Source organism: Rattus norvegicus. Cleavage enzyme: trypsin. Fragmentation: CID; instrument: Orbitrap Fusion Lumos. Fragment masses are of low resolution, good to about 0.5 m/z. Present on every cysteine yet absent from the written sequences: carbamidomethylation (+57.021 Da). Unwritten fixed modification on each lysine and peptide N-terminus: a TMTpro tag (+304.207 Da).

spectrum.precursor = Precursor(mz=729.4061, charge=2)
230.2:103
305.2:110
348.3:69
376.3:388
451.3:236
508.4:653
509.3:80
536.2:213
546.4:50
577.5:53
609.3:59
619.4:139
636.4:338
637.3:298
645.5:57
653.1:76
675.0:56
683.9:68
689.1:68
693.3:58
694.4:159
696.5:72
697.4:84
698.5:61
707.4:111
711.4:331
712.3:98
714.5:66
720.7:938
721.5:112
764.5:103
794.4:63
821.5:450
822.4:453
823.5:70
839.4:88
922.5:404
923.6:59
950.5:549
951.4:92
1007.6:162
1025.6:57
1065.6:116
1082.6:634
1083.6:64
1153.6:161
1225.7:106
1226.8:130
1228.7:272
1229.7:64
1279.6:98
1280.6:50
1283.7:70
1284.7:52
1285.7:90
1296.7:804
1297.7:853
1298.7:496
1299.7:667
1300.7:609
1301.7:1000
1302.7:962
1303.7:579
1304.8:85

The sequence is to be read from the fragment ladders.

Given a precursor m/z of 729.4061 and a charge of 2+, the neutral mass equals 1456.798 Da.

y ladder, starting at 19.018 for water plus a proton, read from the C-terminus:
y1 451.3: +432.3 = K(+304.21)
y2 508.4: +57.1 = G
y3 636.4: +128.0 = Q
y4 764.5: +128.1 = Q
y5 821.5: +57.0 = G
y6 922.5: +101.0 = T
y7 1082.6: +160.1 = C(+57.02)
From the end of the y ladder to the whole peptide (MH+): 375.2 = A with the terminal +304.21

With a proton (1.007) as the starting point, the b ladder from the N-terminus reads:
b1 376.3: +375.3 = A with the terminal +304.21
b2 536.2: +159.9 = C(+57.02)
b3 637.3: +101.1 = T
b4 694.4: +57.1 = G
b5 822.4: +128.0 = Q
b6 950.5: +128.1 = Q
b7 1007.6: +57.1 = G
Delta (MH+ - H2O - last b): 432.2 = K(+304.21)

Spectrum assigned to ACTGQQGK (calc. 1456.795 Da).

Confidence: 0.99
Fragment matches:
348.3  a1
376.3  b1
451.3  y1
508.4  y2
509.3  y2 iso1
536.2  b2
609.3  a3
619.4  b3-18 or y3-17
636.4  y3
637.3  b3
694.4  b4
720.7  precursor-18^2
764.5  y4
794.4  a5
821.5  y5
822.4  b5
823.5  b5 iso1
922.5  y6
923.6  y6 iso1
950.5  b6
951.4  b6 iso1
1007.6  b7
1065.6  y7-17
1082.6  y7
1083.6  y7 iso1